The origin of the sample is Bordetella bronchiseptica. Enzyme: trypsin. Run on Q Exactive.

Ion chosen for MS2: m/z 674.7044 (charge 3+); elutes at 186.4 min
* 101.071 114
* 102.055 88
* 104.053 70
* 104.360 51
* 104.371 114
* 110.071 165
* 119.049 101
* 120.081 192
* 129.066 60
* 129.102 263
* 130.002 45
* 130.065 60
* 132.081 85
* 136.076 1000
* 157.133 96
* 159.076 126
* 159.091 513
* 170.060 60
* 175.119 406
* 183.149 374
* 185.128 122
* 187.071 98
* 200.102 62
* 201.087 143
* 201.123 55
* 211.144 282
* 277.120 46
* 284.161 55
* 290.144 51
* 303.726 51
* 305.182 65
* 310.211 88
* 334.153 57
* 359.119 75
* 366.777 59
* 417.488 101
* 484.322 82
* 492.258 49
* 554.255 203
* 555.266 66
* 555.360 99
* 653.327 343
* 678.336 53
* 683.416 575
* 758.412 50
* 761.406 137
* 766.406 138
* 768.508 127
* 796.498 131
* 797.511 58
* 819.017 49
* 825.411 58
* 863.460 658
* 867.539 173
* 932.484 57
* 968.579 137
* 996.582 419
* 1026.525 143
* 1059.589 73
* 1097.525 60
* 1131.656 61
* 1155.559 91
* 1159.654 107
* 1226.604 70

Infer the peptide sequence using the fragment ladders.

Precursor record: m/z 674.7044 | charge 3+ | neutral mass 2021.091 Da.

y series, reading in from the C-terminus, initial value water plus a proton (19.018):
y1 175.119: +156.101 = R
y2 290.144: +115.025 = D
y4 554.255: +264.111 = a mass that would fit T + Y
y5 653.327: +99.072 = V
y6 766.406: +113.079 = L/I
y7 863.460: +97.054 = P
y8 1026.525: +163.065 = Y
y9 1155.559: +129.034 = E
y10 1226.604: +71.045 = A
From: last y ion; to: whole peptide (MH+); difference: 795.49 = a stretch that the mass alone does not identify

From a start of one proton (1.007), the b ions read from the N-terminal end:
b(n) 484.322: +483.315 = a stretch that the mass alone does not identify
b(n) 555.360: +71.038 = A
b(n) 683.416: +128.056 = Q
b(n) 796.498: +113.082 = L/I
b(n) 867.539: +71.041 = A
b(n) 996.582: +129.043 = E
b(n) 1159.654: +163.072 = Y

So far the sequence reads [483.315]AQLAEYPLV[264.111]DR, with masses in place of the unread parts. I and L are not distinguished.

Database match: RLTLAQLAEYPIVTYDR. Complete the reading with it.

RLTL weighs 483.317, for the gap of 483.315.
TY weighs 264.111, for the gap of 264.111.
Its calculated mass is 2021.095 Da, and the precursor gives 2021.091.

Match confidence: 0.99
What each peak is: 136.076 imm. Y; 863.460 y7; 683.416 b6; 996.582 b9; 175.119 y1; 183.149 int. PI-CO; 653.327 y5; 211.144 int. PI; 554.255 y4; 867.539 b8; 1026.525 y8; 201.087 int. AE; 766.406 y6; 796.498 b7; 768.508 a7; 185.128 int. LA; 101.071 imm. Q; 1159.654 b10; 555.360 b5; 157.133 int. LA-CO; 1155.559 y9; 102.055 imm. E; 310.211 int. PIV; 484.322 b4; 1226.604 y10; 200.102 int. AQ; 1131.656 a10; 201.123 int. VT; 290.144 y2